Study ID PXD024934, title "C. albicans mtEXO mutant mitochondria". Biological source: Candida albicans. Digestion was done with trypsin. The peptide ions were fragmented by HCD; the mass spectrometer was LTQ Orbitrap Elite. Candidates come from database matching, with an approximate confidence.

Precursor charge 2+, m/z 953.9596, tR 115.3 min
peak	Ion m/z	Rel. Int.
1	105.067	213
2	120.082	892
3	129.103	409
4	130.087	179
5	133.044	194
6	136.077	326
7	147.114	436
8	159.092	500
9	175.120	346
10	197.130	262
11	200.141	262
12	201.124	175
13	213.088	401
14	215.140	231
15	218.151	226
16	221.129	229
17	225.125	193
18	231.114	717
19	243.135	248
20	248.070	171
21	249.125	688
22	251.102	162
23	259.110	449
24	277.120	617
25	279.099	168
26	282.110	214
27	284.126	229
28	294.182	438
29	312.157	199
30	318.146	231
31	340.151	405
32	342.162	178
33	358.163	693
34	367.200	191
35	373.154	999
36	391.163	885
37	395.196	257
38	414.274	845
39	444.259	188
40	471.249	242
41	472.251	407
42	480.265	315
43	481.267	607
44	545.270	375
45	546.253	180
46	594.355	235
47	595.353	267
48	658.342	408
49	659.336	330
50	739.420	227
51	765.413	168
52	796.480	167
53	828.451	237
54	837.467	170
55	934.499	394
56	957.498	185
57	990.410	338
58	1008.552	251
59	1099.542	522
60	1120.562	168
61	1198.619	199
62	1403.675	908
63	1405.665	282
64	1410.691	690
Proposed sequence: EFNLPDAYEGIEDPVAK
Reliability: 99%
Theoretical neutral mass: 1905.8996 Da
Explained intensity: 47%
Backbone bonds with an ion: 10 of 16
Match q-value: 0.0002
Taxon: Candida albicans
Fragment assignments:
imm. F	120.082
y1-H2O	129.103
y1-NH3	130.087
imm. Y	136.077
y1	147.114
y2-H2O	200.141
y2-NH3	201.124
y2	218.151
a2	249.125
b2-H2O	259.110
b2	277.120
int PDA	284.126
int DPV	312.157
int IED-H2O	340.151
int IED	358.163
b3-H2O	373.154
b3	391.163
y4	414.274
y6	658.342
y8	828.451
y9	957.498
y10	1120.562
y13	1403.675